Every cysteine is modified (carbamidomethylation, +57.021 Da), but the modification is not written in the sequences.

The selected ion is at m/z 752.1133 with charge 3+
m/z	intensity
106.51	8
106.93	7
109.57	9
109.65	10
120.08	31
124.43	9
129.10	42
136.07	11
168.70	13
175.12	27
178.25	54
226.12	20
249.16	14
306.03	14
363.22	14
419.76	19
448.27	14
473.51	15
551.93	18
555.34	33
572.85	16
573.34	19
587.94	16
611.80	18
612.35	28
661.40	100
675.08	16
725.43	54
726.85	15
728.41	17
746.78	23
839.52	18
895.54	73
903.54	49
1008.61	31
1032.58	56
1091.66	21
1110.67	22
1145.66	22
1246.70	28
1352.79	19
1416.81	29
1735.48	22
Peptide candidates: {"RLDNIILGITLENKPLYLR": "99%"}
Modifications: none
Mass error: -1.2 ppm
Share of listed intensity explained: 57%
Bonds covered: 10 of 18
Fragment annotation: Imm-Y (136.07); y1 (175.12); b6++ (363.22); b7++ (419.76); b8++ (448.27); b10++ (555.34); y9++ (573.34); b5 (612.35); y5 (661.40); b6 (725.43); b8 (895.54); y7 (903.54); b9 (1008.61); y8 (1032.58); b10-H2O (1091.66); y9 (1145.66); y10 (1246.70); y12 (1416.81)

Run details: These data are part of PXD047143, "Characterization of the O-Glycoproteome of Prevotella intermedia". Derived from Prevotella intermedia ATCC 25611 = DSM 20706. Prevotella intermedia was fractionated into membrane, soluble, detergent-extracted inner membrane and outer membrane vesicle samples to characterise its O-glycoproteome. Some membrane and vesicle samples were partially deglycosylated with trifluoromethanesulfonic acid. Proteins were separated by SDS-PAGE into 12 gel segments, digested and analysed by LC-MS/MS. Sample conditions: strain: ATCC 25611. The digestion used trypsin. Mass spectrometer used: Orbitrap Fusion Lumos.